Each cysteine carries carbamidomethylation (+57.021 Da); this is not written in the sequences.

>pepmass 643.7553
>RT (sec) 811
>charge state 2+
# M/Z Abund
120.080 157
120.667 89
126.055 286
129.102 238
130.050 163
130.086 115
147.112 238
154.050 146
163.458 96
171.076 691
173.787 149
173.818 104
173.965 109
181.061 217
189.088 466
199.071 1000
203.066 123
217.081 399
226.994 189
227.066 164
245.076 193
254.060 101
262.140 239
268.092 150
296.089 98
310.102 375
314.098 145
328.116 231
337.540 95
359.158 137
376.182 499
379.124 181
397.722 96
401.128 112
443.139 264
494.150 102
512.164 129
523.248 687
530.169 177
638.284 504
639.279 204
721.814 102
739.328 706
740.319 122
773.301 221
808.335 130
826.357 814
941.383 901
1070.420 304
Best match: ESEDSTDFNDK - firm, 99%
Formula: C51H75N13O26
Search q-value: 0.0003
Protein's organism: Homo sapiens
Precursor neutral mass: 1285.496 Da
Order not fixed by the main ion series: E1-S2
Matched peaks: {"120.080": "imm. F", "129.102": "y1-18", "130.086": "y1-17", "147.112": "y1", "189.088": "a2", "199.071": "b2-18", "203.066": "internal DS", "217.081": "b2", "227.066": "internal ED-18", "245.076": "internal ED", "262.140": "y2", "328.116": "b3-18", "359.158": "y3-17", "376.182": "y3", "443.139": "b4-18", "523.248": "y4", "530.169": "b5-18", "638.284": "y5", "739.328": "y6", "808.335": "y7-18", "826.357": "y7", "941.383": "y8", "1070.420": "y9"}

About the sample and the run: Sampled organism(s): Homo sapiens. The sample was digested using trypsin. Fragmentation by HCD; spectra measured on Orbitrap Exploris 480.